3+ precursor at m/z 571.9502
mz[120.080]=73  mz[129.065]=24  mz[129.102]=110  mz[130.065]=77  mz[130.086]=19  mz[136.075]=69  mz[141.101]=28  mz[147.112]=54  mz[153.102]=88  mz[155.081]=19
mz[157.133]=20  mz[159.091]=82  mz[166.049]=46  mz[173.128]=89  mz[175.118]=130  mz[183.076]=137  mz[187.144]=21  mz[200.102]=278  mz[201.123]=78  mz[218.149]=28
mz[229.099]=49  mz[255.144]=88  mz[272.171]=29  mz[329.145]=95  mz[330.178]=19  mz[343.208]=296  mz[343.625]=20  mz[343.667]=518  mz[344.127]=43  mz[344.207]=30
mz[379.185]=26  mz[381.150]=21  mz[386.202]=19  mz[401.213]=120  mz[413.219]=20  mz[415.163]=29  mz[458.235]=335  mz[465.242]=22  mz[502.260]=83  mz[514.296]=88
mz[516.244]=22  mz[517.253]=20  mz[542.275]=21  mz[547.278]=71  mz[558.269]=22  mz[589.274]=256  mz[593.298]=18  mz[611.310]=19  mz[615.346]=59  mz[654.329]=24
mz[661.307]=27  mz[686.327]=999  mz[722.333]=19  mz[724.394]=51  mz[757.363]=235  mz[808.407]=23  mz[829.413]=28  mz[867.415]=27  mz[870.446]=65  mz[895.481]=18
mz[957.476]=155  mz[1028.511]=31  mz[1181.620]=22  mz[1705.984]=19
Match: AQEWK(+114.04)SLAPMDAPR, 99%
Modifications: a diglycine remnant of ubiquitin on K5 | Calculated mass: 1712.8304 Da | Explained intensity: 74% | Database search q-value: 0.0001 | From protein: Kelch-like protein 9 (Klhl9, Q6ZPT1) | Position in protein: 324-337 | Species: Mus musculus
Ions assigned:
159.09 → imm. W
173.13 → int SL-CO
175.12 → y1
183.08 → b2-NH3
200.10 → b2
201.12 → int SL
229.10 → int PM
255.14 → y2-NH3
272.17 → y2
329.15 → b3
330.18 → int K(+114.04)S
343.21 → y3
343.67 → y6^2+
344.13 → int PMD
379.19 → b5^2+
413.22 → int LAPM
415.16 → int APMD
458.24 → y4
514.30 → int K(+114.04)SLA
558.27 → int EWK(+114.04)
589.27 → y5
686.33 → y6
757.36 → b5
870.45 → y8
957.48 → b7
1028.51 → b8

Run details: Source species: Mus musculus. Conditions of this sample: material: macrophages; treatment: interleukin-4; extract: K-ε-GG ubiquitin remnant peptide enrichment. Digestion protease: trypsin. Instrument: Q Exactive, HCD.